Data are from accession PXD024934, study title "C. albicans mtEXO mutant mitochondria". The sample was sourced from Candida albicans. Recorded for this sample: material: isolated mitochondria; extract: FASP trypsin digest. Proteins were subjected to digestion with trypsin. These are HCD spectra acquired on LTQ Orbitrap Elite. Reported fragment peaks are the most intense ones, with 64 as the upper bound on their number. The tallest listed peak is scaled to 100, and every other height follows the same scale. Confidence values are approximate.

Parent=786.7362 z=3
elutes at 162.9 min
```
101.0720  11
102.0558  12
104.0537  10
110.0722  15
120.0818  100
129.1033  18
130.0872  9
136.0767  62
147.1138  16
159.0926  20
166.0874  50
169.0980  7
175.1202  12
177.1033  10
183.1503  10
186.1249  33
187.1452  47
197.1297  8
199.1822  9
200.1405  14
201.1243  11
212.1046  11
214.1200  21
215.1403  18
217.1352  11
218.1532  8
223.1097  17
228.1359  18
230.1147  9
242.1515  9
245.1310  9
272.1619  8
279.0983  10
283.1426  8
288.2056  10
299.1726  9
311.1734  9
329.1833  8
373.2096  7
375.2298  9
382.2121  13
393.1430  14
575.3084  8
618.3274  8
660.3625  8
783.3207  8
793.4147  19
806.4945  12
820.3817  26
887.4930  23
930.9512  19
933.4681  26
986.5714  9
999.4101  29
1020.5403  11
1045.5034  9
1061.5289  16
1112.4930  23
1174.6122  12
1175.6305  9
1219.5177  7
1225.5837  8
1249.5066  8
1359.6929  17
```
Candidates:
#1 HINTDSDSELLLNIFAAELDK [90%]
PTMs: none | Theoretical neutral mass: 2357.1751 Da | Mass error: +5.0 ppm | Matched intensity: 28% | Backbone bonds with an ion: 8 of 20 | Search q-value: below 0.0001 | Species: Candida albicans | Precursor neutral mass: 2357.187 Da
Ions assigned:
```
101.0720  11 (?)
102.0558  12 (Imm-E)
104.0537  10 (?)
110.0722  15 (Imm-H)
120.0818  100 (Imm-F)
129.1033  18 (y1-H2O+)
130.0872  9 (y1-NH3+)
136.0767  62 (?)
147.1138  16 (y1+)
159.0926  20 (?)
166.0874  50 (?)
169.0980  7 (?)
175.1202  12 (?)
177.1033  10 (?)
183.1503  10 (?)
186.1249  33 (?)
187.1452  47 (?)
197.1297  8 (?)
199.1822  9 (?)
200.1405  14 (?)
201.1243  11 (?)
212.1046  11 (?)
214.1200  21 (?)
215.1403  18 (?)
217.1352  11 (?)
218.1532  8 (?)
223.1097  17 (?)
228.1359  18 (?)
230.1147  9 (?)
242.1515  9 (?)
245.1310  9 (?)
272.1619  8 (?)
279.0983  10 (?)
283.1426  8 (?)
288.2056  10 (?)
299.1726  9 (?)
311.1734  9 (int(INT-H2O))
329.1833  8 (int(INT))
373.2096  7 (?)
375.2298  9 (y3+)
382.2121  13 (?)
393.1430  14 (?)
575.3084  8 (y5+)
618.3274  8 (?)
660.3625  8 (?)
783.3207  8 (?)
793.4147  19 (y7+)
806.4945  12 (?)
820.3817  26 (?)
887.4930  23 (?)
930.9512  19 (?)
933.4681  26 (?)
986.5714  9 (?)
999.4101  29 (b9+)
1020.5403  11 (y9+)
1045.5034  9 (?)
1061.5289  16 (?)
1112.4930  23 (b10+)
1174.6122  12 (?)
1175.6305  9 (?)
1219.5177  7 (?)
1225.5837  8 (b11+)
1249.5066  8 (?)
1359.6929  17 (?)
```